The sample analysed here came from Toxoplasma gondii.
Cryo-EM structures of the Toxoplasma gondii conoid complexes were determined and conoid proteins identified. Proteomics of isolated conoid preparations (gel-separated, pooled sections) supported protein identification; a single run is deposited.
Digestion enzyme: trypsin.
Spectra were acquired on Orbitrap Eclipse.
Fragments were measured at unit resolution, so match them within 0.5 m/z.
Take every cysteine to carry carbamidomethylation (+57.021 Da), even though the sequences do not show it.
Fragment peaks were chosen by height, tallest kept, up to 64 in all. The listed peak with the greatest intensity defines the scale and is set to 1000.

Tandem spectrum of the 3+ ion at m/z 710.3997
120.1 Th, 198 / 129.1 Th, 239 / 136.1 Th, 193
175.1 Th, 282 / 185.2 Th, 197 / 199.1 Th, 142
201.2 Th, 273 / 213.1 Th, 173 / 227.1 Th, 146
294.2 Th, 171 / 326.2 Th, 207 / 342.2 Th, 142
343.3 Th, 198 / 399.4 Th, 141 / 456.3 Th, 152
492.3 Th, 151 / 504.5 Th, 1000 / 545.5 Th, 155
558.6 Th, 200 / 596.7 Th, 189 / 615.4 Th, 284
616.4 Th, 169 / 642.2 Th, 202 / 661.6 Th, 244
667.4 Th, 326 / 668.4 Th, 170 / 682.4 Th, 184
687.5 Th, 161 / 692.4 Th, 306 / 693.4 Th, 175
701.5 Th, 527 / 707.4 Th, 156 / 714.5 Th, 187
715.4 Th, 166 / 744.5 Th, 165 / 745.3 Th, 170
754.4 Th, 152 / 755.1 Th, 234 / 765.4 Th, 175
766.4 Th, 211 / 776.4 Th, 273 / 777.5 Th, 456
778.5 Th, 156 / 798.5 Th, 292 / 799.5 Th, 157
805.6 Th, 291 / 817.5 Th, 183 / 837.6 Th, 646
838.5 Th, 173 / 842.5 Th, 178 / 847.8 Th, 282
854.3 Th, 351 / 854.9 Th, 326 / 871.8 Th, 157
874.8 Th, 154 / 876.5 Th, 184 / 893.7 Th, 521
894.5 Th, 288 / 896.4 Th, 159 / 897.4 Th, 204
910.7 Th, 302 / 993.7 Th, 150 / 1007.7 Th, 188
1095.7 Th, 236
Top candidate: IAASLPPM[Oxidation]PDLPPVVGVAAAAR, probability 99%
Calculated monoisotopic mass: 2128.1714 Da; Explained intensity: 33%; Bond coverage: 10 of 21; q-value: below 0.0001; Protein: CCR4-Not complex component, Not1 protein (TGME49_291140, S8F3L0); Measured neutral mass: 2128.177 Da; Order not fixed by the main ion series: I1-A2, A3-S4, P6-M8, P9-L11, P13-V14, G16-A18
Matched peaks: {"175.1": "y1", "615.4": "y7", "714.5": "y8", "910.7": "y10", "1007.7": "y11", "504.5": "y11^2", "667.4": "y14^2", "837.6": "y17^2", "185.2": "b2", "343.3": "b4", "456.3": "b5", "871.8": "b18^2", "876.5": "b9-H2O", "777.5": "b16-H2O^2", "893.7": "y18^2 or y10-NH3"}